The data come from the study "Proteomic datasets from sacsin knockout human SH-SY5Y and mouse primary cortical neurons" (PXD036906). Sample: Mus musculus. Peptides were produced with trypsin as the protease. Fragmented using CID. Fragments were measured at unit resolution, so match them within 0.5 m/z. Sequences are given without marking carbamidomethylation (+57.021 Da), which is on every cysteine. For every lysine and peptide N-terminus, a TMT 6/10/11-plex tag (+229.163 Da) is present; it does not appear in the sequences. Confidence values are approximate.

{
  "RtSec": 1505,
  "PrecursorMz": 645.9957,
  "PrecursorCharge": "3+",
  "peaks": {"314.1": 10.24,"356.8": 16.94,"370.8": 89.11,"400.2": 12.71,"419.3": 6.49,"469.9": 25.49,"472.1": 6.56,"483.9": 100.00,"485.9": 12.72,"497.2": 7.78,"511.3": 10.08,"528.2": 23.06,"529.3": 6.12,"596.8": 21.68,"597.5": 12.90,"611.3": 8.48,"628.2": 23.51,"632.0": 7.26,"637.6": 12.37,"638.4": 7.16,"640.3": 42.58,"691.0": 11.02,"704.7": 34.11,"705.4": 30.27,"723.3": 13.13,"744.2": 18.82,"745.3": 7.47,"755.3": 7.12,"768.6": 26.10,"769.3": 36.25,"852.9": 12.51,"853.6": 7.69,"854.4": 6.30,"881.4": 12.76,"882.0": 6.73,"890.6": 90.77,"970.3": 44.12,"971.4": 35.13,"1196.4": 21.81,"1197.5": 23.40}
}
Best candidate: AGRPEPEPESEQPAGR (near certain, 99%)
Modifications: only the fixed ones; Calculated mass: 1934.9649 Da; Precursor mass error: +0.2 ppm; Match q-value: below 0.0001; Residues whose order the peaks leave open: A1-P4, P8-E9, S10-E11, P13-A14
Explained peaks: 370.8 -> b_5^2+; 400.2 -> y_4; 419.3 -> b_6^2+; 483.9 -> b_7^2+; 485.9 -> y_9^2+; 497.2 -> b_3-NH3; 511.3 -> y_5-NH3; 528.2 -> y_5; 529.3 -> y_5 13C; 596.8 -> b_9^2+; 611.3 -> b_4; 704.7 -> b_11^2+; 723.3 -> b_5-NH3; 744.2 -> y_7; 745.3 -> y_7 13C; 769.3 -> b_12^2+; 852.9 -> b_14^2+; 881.4 -> b_15^2+; 970.3 -> y_9; 1196.4 -> y_11